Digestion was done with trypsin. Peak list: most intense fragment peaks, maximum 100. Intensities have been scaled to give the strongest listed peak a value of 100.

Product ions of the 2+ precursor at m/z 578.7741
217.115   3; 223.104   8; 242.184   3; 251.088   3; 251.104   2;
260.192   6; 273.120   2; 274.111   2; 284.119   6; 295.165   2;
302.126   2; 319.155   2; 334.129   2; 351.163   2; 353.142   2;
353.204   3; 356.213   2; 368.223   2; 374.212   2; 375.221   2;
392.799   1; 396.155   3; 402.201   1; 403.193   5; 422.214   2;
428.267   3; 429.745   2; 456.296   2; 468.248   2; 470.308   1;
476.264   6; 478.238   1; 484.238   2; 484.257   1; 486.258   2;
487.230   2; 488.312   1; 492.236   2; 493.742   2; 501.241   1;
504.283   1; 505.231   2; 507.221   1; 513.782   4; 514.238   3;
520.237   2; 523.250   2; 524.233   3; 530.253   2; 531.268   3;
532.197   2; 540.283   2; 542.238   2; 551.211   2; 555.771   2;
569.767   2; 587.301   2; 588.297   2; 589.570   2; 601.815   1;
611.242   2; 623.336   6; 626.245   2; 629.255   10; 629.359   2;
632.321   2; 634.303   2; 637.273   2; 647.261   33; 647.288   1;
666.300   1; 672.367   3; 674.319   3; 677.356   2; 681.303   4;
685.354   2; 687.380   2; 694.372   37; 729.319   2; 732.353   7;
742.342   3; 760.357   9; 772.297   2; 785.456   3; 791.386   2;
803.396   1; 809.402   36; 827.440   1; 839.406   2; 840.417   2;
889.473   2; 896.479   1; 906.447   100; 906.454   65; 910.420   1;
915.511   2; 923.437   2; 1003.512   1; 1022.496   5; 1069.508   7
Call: SYPDAFTDLK [high]
Formula: C53H77N11O18
Monoisotopic mass: 1155.5448 Da
Share of listed intensity explained: 42%
Bond coverage: 8 of 9
Fragment annotation: 260.192 y2 +LK, 375.221 y3 +D, 476.264 y4 +T, 623.336 y5 +F, 694.372 y6 +A, 809.402 y7 +D, 906.454 y8 +P, 1069.508 y9 +Y, 251.104 b2 +SY, 242.184 y2-H2O, 677.356 y6-NH3, 791.386 y7-H2O, 223.104 a2, 569.767 precursor-H2O²⁺, 647.261 int(PDAFTD)